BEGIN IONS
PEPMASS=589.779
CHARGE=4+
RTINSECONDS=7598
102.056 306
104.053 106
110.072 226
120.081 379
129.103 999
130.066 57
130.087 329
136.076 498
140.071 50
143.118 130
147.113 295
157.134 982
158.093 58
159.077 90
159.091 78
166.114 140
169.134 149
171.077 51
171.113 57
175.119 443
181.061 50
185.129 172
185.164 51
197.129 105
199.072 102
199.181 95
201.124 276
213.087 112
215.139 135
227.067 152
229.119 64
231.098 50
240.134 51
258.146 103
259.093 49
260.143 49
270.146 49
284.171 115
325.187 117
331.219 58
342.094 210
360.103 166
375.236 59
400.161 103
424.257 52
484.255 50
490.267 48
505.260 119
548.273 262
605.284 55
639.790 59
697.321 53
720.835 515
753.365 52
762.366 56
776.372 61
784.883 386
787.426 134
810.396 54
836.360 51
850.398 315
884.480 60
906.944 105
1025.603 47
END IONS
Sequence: AIEDDLMKTEDEYETLERR
Confidence: 99%
Other possibilities: none
Mods: none
Theoretical neutral mass: 2355.0900 Da
Share of listed intensity explained: 46%
Cleavages seen: 9 of 18
Protein match: Filamin A-interacting protein 1-like (FILIP1L, Q4L180)
Location: 644-662
Organism: Homo sapiens
Neutral mass: 2355.087 Da
Peaks accounted for: 102.06 = imm(E), 104.05 = imm(M), 136.08 = imm(Y), 157.13 = a2, 158.09 = y1-NH3, 166.11 = y2^2, 175.12 = y1, 185.13 = b2, 331.22 = y2, 342.09 = int. EDD-H2O, 360.10 = int. EDD, 548.27 = y8^2, 720.84 = y11^2, 762.37 = y18^3, 776.37 = y12-NH3^2, 784.88 = y12^2, 850.40 = y13^2, 906.94 = y14^2

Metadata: The sample material stems from Homo sapiens. The peptides come from proteins digested with trypsin. Fragmentation was done with HCD.